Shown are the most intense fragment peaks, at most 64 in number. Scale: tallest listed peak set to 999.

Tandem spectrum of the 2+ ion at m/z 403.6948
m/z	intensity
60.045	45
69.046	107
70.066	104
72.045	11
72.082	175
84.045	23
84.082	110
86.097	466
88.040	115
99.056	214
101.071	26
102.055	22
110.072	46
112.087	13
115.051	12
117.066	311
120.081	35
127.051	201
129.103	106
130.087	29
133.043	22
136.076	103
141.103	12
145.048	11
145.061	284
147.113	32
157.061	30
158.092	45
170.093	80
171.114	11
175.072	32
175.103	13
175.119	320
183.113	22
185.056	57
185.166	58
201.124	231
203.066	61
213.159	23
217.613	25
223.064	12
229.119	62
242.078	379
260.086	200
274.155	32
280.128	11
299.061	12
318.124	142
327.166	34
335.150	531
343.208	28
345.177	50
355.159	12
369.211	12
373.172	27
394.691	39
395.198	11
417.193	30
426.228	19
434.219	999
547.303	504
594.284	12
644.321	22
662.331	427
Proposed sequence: GSDLVC(+57.02)R (prob. 0.98)
Modifications: carbamidomethylation on C6
Formula: C31H55N11O12S
Protein match: Pyruvate carboxylase (SMACR_05967, A0A8S8ZUM7)
Position in protein: 1140-1146
Organism: Sordaria macrospora
Precursor neutral mass: 805.375 Da
Termini: one end was not made by the enzyme
Order not fixed by the main ion series: G1-S2
Annotation: 434.219 (y3), 335.150 (y2), 547.303 (y4), 86.097 (immonium L/I), 662.331 (y5), 242.078 (b3-H2O), 175.119 (y1), 117.066 (a2), 145.061 (b2), 201.124 (DL-CO internal), 127.051 (b2-H2O), 260.086 (b3), 72.082 (immonium V), 318.124 (y2-NH3), 88.040 (immonium D), 229.119 (DL internal), 203.066 (SD internal), 185.166 (LV-CO internal), 185.056 (SD-H2O internal), 345.177 (a4), 60.045 (immonium S), 158.092 (y1-NH3), 394.691 (precursor-H2O++), 175.072 (SD-CO internal), 274.155 (y4++), 417.193 (y3-NH3), 373.172 (b4), 213.159 (LV internal), 133.043 (immonium C(cam)), 644.321 (y5-H2O), 112.087 (immonium R-NH3), 355.159 (b4-H2O)

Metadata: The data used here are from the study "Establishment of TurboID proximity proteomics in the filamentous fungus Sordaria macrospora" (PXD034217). The sample material stems from Sordaria macrospora. Sample conditions: material: mycelium; medium: Sordaria Westergaard's medium with 50 nM biotin and 40 mg/L arginine; time: 4 days growth; treatment: biotin boost 10 µM, 30 min; extract: biotin affinity purification (Strep-Tactin). Protein cleavage by trypsin. Data acquired on Q Exactive HF. Charge deconvolution was applied to those fragments whose charge was readable.